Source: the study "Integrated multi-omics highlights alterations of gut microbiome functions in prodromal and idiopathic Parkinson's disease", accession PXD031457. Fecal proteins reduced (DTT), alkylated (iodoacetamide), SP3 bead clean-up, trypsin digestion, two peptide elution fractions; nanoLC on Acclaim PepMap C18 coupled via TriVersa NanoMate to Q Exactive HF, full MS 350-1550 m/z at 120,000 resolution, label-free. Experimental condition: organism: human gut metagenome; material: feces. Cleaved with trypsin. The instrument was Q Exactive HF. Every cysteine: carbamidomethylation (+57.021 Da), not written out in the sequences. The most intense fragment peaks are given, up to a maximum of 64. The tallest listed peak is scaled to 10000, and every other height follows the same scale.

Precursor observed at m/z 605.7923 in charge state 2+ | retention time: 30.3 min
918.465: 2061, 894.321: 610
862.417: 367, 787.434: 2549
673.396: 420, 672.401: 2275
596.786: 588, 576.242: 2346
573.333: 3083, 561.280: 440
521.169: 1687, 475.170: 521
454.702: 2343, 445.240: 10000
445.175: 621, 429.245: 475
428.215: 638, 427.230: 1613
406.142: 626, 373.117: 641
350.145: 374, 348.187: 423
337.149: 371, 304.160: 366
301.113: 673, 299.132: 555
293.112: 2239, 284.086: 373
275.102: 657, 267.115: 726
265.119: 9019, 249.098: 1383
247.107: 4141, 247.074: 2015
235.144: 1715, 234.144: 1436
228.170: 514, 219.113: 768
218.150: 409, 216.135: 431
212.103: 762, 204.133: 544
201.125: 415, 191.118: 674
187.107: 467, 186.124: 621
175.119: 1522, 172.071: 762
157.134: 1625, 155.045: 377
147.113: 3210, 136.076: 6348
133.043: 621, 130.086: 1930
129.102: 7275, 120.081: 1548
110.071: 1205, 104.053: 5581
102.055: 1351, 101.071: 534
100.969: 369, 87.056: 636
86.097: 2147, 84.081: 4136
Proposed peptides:
- EYMDVKPNSK 0.99
Modifications: none
Precursor error: +0.1 ppm
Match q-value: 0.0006
Neutral mass: 1209.570 Da
Order not fixed by the main ion series: E1-Y2
Explained peaks: 147.113: y1; 234.144: y2; 348.187: y3; 445.240: y4; 573.333: y5; 672.401: y6; 787.434: y7; 918.465: y8; 293.112: b2; 129.102: y1-H2O; 130.086: y1-NH3; 216.135: y2-H2O; 427.230: y4-H2O; 428.215: y4-NH3; 275.102: b2-H2O; 406.142: b3-H2O; 521.169: b4-H2O; 102.055: a1; 265.119: a2; 596.786: parent-H2O^2; 212.103: internal-PN; 228.170: internal-VK; 247.074: internal-MD; 299.132: internal-PNS; 84.081: imm. K-NH3; 87.056: imm. N; 104.053: imm. M; 136.076: imm. Y